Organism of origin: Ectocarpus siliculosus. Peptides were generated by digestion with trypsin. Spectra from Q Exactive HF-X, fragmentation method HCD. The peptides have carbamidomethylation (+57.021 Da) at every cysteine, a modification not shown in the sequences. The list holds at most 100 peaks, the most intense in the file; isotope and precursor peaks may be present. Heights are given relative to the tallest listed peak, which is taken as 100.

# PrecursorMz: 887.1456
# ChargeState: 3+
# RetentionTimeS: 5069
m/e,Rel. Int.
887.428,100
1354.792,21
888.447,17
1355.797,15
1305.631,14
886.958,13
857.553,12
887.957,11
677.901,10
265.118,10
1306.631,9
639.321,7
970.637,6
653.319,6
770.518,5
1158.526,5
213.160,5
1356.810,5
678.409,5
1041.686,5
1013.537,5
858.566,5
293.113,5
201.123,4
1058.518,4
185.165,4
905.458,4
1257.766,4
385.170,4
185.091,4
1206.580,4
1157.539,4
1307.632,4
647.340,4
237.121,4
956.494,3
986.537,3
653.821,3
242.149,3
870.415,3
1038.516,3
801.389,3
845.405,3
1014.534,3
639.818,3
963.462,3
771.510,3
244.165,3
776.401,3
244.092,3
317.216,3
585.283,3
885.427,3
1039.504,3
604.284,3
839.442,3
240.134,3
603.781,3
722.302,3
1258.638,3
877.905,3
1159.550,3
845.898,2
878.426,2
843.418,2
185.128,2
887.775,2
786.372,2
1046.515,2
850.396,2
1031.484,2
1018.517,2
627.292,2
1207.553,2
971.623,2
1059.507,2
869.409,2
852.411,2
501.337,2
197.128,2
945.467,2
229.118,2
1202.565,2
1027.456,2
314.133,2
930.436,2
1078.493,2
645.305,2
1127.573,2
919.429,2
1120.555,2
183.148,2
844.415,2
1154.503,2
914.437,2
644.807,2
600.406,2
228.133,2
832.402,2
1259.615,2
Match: YEKDADKLDQVPSEALSGLVALGLK [high]
Modifications: none
Elemental formula: C118H195N29O40
Precursor mass error: +1.3 ppm
Protein match: Uncharacterized protein (Esi_0430_0005, D8LN90)
Position in protein: 1030-1054
Organism: Ectocarpus siliculosus
Neutral mass: 2658.415 Da
Order taken from the database: Y1-E2, K3-D6, S13-E14, G18-L19, A21-L22, G23-K25
Ion assignments:
m/z 1354.792: y14
m/z 1355.797: y14 13C
m/z 1305.631: b11
m/z 857.553: y9
m/z 677.901: y14²⁺
m/z 265.118: a2
m/z 1306.631: b11 13C
m/z 970.637: y10
m/z 653.319: b11²⁺
m/z 770.518: y8
m/z 1356.810: y14 13C2
m/z 678.409: y14²⁺ 13C
m/z 1041.686: y11
m/z 293.113: b2
m/z 1257.766: y13
m/z 385.170: PSEA internal
m/z 1206.580: b10
m/z 1307.632: b11 13C2
m/z 653.821: b11²⁺ 13C
m/z 242.149: ALG internal
m/z 845.405: b15²⁺
m/z 963.462: b8
m/z 317.216: y3
m/z 604.284: b10²⁺ 13C
m/z 603.781: b10²⁺
m/z 722.302: b6
m/z 850.396: b7
m/z 501.337: y5
m/z 945.467: b17²⁺
m/z 314.133: PSE internal
m/z 1078.493: b9
m/z 645.305: b11-NH3²⁺ 13C
m/z 644.807: b11-NH3²⁺
m/z 600.406: y6